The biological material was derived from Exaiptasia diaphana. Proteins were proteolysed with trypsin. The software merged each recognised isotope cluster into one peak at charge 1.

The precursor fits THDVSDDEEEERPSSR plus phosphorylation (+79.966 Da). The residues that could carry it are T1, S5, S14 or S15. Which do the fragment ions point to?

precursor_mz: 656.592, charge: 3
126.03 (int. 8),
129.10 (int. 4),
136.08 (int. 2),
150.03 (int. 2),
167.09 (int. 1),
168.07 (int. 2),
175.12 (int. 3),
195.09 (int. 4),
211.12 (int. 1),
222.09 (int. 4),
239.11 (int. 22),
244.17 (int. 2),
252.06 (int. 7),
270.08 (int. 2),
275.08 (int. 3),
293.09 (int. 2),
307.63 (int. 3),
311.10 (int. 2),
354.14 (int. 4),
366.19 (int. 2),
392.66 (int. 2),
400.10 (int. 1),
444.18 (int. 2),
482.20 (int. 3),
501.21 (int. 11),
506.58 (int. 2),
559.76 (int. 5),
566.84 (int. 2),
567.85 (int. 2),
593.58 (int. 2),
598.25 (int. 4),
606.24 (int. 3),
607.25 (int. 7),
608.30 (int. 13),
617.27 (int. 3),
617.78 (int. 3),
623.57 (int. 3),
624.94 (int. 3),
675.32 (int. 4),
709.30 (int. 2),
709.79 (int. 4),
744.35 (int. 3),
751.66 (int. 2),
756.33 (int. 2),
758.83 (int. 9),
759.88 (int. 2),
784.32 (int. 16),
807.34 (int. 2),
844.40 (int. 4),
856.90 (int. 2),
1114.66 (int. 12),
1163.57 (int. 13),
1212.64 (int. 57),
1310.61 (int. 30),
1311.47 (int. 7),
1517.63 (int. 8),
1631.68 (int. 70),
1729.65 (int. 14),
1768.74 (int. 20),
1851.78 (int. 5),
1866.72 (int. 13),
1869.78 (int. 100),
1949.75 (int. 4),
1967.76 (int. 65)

The site is S5: THDVS[+79.9663]DDEEEERPSSR. Modification at S5 explains b2 at 239.11, y14 at 1729.65 and y15 at 1866.72; modification at T1 does not. Evidence: y6++ at 366.19, y9++ at 559.76 and y10++ at 617.27. Fits S5. Does not fit S14. Placement on S5 fits y6++ at 366.19, y9++ at 559.76 and y10++ at 617.27; placement on S15 does not.

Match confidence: 99%
Fragment ions: y1 +R (175.12), y6++ (366.19), y9++ +EEE (559.76), y10++ +D (617.27), y14 (1729.65), y15 +H (1866.72), b2 +TH (239.11), b3 +D (354.14), y12-H3PO4++ (709.30), y13-H3PO4++ (758.83), y14-H3PO4 (1631.68), y15-H3PO4 (1768.74), a2 (211.12), p (1967.76)